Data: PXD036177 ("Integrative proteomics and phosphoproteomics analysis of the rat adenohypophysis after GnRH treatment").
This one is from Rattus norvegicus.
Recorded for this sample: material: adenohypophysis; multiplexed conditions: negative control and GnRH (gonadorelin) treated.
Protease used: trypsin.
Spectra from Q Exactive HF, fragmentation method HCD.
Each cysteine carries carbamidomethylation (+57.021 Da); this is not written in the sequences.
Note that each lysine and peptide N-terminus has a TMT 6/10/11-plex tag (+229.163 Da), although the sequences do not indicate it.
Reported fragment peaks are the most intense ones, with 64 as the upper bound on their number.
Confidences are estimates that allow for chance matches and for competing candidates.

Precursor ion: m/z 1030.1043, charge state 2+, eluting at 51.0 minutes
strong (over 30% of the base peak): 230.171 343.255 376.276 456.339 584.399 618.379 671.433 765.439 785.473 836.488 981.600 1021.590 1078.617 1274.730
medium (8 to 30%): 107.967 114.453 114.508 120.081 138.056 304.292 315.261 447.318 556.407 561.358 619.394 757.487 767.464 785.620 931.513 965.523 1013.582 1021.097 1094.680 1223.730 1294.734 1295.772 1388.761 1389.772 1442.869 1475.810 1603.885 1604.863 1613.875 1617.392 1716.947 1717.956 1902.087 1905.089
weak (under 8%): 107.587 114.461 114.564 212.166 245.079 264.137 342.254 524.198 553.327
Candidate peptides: {"LLQSNPVLEAFGNAK": "high"}
Modifications: only the fixed ones
Chemical formula: C88[13C]8H157N21[15N]2O26
Theoretical neutral mass: 2058.1879 Da
Explained intensity: 78%
Residues whose order the peaks leave open: P6-V7
Fragment matches:
120.081 immonium F
230.171 tag ion
315.261 a1
343.255 b1
376.276 y1
447.318 y2
456.339 b2
556.407 a3
561.358 y3
584.399 b3
618.379 y4
671.433 b4
765.439 y5
767.464 b5-H2O
785.473 b5
836.488 y6
965.523 y7
981.600 b7
1021.097 precursor-H2O 2+
1021.590 precursor-NH3 2+
1078.617 y8
1094.680 b8
1223.730 b9
1274.730 y10
1294.734 b10
1388.761 y11
1475.810 y12
1603.885 y13
1716.947 y14
1717.956 y14 isotope